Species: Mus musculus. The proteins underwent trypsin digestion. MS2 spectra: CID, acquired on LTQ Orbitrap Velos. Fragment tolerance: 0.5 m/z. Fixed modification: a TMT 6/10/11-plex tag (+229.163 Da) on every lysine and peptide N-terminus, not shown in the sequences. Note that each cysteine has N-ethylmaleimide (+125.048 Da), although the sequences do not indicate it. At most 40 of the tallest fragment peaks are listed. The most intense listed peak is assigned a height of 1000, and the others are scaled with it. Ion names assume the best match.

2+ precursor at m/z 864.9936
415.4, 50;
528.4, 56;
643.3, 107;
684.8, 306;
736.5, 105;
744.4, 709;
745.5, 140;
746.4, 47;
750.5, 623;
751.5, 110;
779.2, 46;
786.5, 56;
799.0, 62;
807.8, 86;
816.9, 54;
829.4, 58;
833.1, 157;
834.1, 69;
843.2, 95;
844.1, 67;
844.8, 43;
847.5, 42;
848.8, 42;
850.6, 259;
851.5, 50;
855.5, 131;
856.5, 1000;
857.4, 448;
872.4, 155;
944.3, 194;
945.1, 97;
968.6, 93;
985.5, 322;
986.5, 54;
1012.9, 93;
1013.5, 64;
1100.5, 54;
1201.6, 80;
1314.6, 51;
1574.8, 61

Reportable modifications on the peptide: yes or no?
None.

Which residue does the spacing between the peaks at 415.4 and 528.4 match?
A difference of 113.0 is observed; it matches leucine or isoleucine (L/I), residue mass 113.1.

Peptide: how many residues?
Residues: 12.

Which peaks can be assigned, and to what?
b2: 415.4
b3: 528.4
b9²⁺: 684.8
b5: 744.4
b5 isotope: 745.5
b10²⁺: 750.5
b11²⁺: 799.0
a6: 829.4
parent-H2O²⁺: 856.5
y6: 872.4
y7: 985.5
y7 isotope: 986.5
y8: 1100.5
y9: 1201.6
y10: 1314.6

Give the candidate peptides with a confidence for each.
GQLTDIPGKMPN (confidence 0.99)

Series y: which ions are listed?
y6, y7, y8, y9 and y10.

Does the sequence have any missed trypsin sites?
Missed cleavage count: 1; located after K9.